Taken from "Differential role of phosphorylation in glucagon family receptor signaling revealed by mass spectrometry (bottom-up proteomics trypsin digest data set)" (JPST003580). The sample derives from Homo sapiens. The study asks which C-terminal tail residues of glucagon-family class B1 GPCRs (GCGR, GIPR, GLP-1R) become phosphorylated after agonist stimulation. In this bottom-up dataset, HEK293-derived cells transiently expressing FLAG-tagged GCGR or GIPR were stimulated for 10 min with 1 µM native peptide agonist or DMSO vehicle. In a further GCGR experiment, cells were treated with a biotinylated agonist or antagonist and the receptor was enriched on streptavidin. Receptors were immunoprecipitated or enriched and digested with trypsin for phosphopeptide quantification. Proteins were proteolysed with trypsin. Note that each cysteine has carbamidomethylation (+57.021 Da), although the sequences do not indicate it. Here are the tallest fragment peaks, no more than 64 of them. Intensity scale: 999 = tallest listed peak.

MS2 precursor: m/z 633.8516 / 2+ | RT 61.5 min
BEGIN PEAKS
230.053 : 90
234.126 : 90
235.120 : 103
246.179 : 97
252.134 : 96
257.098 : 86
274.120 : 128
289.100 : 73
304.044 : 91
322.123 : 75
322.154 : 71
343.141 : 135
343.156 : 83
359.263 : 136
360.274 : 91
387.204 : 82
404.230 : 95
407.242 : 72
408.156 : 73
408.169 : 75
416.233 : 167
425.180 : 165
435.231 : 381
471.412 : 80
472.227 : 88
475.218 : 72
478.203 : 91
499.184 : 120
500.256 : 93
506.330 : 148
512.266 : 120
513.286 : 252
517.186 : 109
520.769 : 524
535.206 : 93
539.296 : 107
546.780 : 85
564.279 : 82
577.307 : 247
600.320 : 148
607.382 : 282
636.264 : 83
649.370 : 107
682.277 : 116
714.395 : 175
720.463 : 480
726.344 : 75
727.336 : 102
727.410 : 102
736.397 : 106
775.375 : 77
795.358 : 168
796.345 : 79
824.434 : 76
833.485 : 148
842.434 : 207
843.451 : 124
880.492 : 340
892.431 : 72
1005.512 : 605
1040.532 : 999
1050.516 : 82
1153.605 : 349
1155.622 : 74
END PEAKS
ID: ILCCLTFLVK, probability 0.99
PTMs: only the fixed ones
Chemical formula: C58H99N13O14S2
Mass error: +0.8 ppm
Matched intensity: 37%
Protein: Importin-4 (IPO4, Q8TEX9)
Precursor neutral mass: 1265.689 Da
Stretches of unproven order: V9-K10
Identified fragments: 1040.532 [y8]; 520.769 [y8++]; 720.463 [y6]; 1153.605 [y9]; 880.492 [y7]; 607.382 [y5]; 577.307 [y9++]; 506.330 [y4]; 359.263 [y3]; 246.179 [y2]; 387.204 [b3]